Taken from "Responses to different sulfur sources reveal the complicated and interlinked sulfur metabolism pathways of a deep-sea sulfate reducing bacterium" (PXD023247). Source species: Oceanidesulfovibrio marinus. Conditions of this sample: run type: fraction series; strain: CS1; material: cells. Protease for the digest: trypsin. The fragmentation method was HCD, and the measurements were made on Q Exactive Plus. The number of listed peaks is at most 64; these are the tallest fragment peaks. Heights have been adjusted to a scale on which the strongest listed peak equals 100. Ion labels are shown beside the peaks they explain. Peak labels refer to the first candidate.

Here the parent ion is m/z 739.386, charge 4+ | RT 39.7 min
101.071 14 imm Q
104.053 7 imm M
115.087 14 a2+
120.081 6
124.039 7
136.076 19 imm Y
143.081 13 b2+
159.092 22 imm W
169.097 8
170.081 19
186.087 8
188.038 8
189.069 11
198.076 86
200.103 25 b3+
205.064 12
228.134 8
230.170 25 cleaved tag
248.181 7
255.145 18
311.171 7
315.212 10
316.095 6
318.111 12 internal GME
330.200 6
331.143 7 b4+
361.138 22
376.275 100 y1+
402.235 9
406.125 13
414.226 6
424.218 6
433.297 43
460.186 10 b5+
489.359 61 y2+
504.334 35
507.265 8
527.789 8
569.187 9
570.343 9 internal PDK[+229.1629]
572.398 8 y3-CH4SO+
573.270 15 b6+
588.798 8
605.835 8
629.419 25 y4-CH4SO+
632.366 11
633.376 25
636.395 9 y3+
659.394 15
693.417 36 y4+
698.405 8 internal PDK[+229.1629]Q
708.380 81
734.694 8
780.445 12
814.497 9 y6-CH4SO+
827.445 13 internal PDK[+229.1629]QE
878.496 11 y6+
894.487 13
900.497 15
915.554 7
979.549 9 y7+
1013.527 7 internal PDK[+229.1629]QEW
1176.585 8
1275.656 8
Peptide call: AAGMELPDK[+229.1629]QEWYVQTGQGM[+15.9949]LK[+229.1629], probability 99%
Modifications: a TMT 6/10/11-plex tag on K9, oxidation on M20 and a TMT 6/10/11-plex tag on K22
Chemical formula: C125[13C]8H210N30[15N]2O39S2
Matched intensity: 45%
Cleavages seen: 11 of 21
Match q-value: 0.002
Source protein: Tungsten ABC transporter substrate-binding protein (DQK91_04890, A0A6P1ZKL6)
Position in protein: 157-178
Measured neutral mass: 2953.515 Da